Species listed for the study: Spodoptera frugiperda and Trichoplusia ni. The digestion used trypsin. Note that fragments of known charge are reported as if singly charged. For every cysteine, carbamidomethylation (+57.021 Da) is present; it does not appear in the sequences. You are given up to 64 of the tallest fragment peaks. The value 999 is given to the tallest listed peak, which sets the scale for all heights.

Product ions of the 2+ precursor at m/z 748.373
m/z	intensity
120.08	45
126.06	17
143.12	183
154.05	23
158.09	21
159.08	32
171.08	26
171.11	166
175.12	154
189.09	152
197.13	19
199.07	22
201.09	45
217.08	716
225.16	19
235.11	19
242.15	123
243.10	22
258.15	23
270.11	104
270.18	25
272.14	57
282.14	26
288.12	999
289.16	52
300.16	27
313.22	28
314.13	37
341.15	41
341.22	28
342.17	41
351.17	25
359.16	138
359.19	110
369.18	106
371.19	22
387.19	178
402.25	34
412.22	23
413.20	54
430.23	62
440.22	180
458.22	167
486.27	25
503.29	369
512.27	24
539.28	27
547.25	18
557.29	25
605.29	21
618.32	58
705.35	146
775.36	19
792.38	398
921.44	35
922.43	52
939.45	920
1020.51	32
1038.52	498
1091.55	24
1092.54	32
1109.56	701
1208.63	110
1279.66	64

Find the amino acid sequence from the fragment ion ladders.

The precursor at m/z 748.373, charge 2+, has a neutral mass of 1494.731 Da.

y series, C-terminal residue first, counted from water plus a proton (19.018):
y1 175.12: +156.10 = R
y2 289.16: +114.04 = N
y3 402.25: +113.09 = L/I
y4 503.29: +101.04 = T
y5 618.32: +115.03 = D
y6 705.35: +87.03 = S
y7 792.38: +87.03 = S
y8 939.45: +147.07 = F
y9 1038.52: +99.07 = V
y10 1109.56: +71.04 = A
y11 1208.63: +99.07 = V
y12 1279.66: +71.03 = A
MH+ - last y ion: 216.08 = a gap that fits D + T, or E + S (order open)

b series from the N-terminal end, starting value H+ (1.007):
b2 217.08: +216.07 = a gap that fits D + T, or E + S (order open)
b3 288.12: +71.04 = A
b4 387.19: +99.07 = V
b5 458.22: +71.03 = A
b6 557.29: +99.07 = V

Result: [216.07 Da]AVAVFSSDTLNR, incomplete where a mass is shown. I and L are not distinguished.

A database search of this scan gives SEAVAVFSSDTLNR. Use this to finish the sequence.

216.07 = SE (calculated 216.075)
Calculated mass 1494.731 Da; observed 1494.731 Da.

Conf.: 99%
Assigned peaks:
120.08 Imm-F
143.12 int AV-CO
158.09 y1-NH3
171.11 int AV
175.12 y1
189.09 a2
199.07 b2-H2O
201.09 int EA
217.08 b2
235.11 int FS
242.15 int AVA
270.11 b3-H2O
270.18 int VAV
272.14 y2-NH3
282.14 int EAV-H2O
288.12 b3
289.16 y2
300.16 int EAV
341.22 int AVAV
359.19 a4
369.18 b4-H2O
371.19 int EAVA
387.19 b4
402.25 y3
430.23 a5
440.22 b5-H2O
458.22 b5
486.27 y4-NH3
503.29 y4
539.28 b6-H2O
557.29 b6
618.32 y5
705.35 y6
775.36 y7-NH3
792.38 y7
921.44 y8-H2O
922.43 y8-NH3
939.45 y8
1020.51 y9-H2O
1038.52 y9
1091.55 y10-H2O
1092.54 y10-NH3
1109.56 y10
1208.63 y11
1279.66 y12